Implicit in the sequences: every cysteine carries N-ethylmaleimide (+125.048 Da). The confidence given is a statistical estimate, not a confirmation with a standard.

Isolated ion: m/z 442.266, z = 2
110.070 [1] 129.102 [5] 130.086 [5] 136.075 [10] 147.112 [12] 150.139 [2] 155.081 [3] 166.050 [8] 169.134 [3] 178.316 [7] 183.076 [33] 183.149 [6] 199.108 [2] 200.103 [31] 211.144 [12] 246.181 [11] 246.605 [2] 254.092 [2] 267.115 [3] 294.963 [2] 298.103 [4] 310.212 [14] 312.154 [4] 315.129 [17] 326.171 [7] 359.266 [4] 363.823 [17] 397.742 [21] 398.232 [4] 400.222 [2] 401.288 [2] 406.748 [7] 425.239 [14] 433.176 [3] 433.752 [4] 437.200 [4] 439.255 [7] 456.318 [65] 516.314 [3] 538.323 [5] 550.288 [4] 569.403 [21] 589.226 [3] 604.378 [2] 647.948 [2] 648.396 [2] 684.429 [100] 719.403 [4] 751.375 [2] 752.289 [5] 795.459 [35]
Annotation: 129.102 [y_1-H2O]; 130.086 [y_1-NH3]; 147.112 [y_1]; 183.076 [b_2-NH3]; 183.149 [int(IP-CO)]; 200.103 [b_2]; 211.144 [int(IP)]; 246.181 [y_2]; 298.103 [b_3-NH3]; 310.212 [int(PLV)]; 315.129 [b_3]; 326.171 [int(DIP)]; 359.266 [y_3]; 397.742 [y_7-H2O++]; 398.232 [y_7-NH3++]; 406.748 [y_7++]; 433.752 [precursor-NH3++]; 439.255 [int(DIPL)]; 456.318 [y_4]; 569.403 [y_5]; 684.429 [y_6]; 719.403 [b_7-H2O]; 795.459 [y_7-NH3]
Hits: {"AQDIPLVK": "almost certain, 99%"}
Modified residues: none | Theoretical neutral mass: 882.5175 Da | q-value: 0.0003

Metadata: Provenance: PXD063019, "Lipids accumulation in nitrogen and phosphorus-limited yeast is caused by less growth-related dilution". Organisms in this study: Yarrowia lipolytica and Rhodotorula toruloides. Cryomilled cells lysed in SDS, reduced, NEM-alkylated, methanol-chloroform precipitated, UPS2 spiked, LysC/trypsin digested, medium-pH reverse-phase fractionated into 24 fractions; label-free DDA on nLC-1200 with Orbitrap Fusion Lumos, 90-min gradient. Conditions of this sample: strain: IFO0880; material: cells; method: label-free data-dependent acquisition, Orbitrap Fusion Lumos. Digestion was done with trypsin. Fragmentation technique: HCD.